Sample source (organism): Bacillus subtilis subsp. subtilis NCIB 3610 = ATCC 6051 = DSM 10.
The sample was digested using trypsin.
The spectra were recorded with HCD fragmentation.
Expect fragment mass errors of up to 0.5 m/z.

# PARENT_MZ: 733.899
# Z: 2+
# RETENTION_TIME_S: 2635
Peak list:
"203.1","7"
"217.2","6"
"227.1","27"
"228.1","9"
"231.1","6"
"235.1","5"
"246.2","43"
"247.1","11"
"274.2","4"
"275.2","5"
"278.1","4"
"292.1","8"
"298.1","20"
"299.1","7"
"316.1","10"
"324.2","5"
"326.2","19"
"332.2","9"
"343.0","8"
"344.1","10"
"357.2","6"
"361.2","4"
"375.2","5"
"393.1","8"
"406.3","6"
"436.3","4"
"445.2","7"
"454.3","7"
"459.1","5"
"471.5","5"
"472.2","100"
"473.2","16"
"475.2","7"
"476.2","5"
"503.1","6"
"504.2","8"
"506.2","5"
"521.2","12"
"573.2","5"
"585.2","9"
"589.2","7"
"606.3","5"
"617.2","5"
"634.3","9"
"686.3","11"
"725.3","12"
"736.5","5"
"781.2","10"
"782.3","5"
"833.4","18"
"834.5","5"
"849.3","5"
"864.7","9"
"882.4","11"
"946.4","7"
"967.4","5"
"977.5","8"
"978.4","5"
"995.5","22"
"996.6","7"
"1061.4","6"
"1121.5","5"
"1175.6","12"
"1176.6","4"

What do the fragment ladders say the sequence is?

The precursor at m/z 733.899, charge 2+, has a neutral mass of 1465.783 Da.

y series (read from the C-terminus; start 19.018, water plus a proton):
y2 246.2: +227.2 = a gap that may be A + R, or K/Q + V, or L/I + N (this step gives no order)
y3 375.2: +129.0 = E
y4 472.2: +97.0 = P
y5 585.2: +113.0 = L/I
y6 686.3: +101.1 = T
y7 833.4: +147.1 = F
y8 946.4: +113.0 = L/I
y10 1175.6: +229.2 = a gap that may be D + N, or K/Q + T (this step gives no order)
MH+ minus the last y ion: 291.2 = a gap that may be C(+57.02) + M, or K/Q + Y (this step gives no order)

The b ladder begins at 1.007 (a proton) and is read from the N-terminus:
b2 292.1: +291.1 = a gap that may be C(+57.02) + M, or K/Q + Y (this step gives no order)
b3 406.3: +114.2 = N
b4 521.2: +114.9 = D
b5 634.3: +113.1 = L/I
b7 882.4: +248.1 = a gap that may be F + T, or M(+15.99) + T (this step gives no order)
b8 995.5: +113.1 = L/I

Partial sequence: [291.1]NDLFTLPE[227.2]. L = Leu or Ile.

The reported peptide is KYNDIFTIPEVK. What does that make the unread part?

The gap of 291.1 is KY, calculated 291.158.
The gap of 227.2 is VK, calculated 227.163.
Calculated mass 1465.782 Da; observed 1465.783 Da.

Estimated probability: 0.99
Ion assignments: 246.2 y2; 274.2 b2-H2O; 275.2 b2-NH3; 292.1 b2; 344.1 y6++; 357.2 y3-H2O; 375.2 y3; 406.3 b3; 454.3 y4-H2O; 472.2 y4; 473.2 y4 isotope; 503.1 b4-H2O; 504.2 b4-NH3; 521.2 b4; 585.2 y5; 606.3 a5; 617.2 b5-NH3; 634.3 b5; 686.3 y6; 833.4 y7; 834.5 y7 isotope; 882.4 b7; 946.4 y8; 977.5 b8-H2O; 995.5 b8; 996.6 b8 isotope; 1175.6 y10; 1176.6 y10 isotope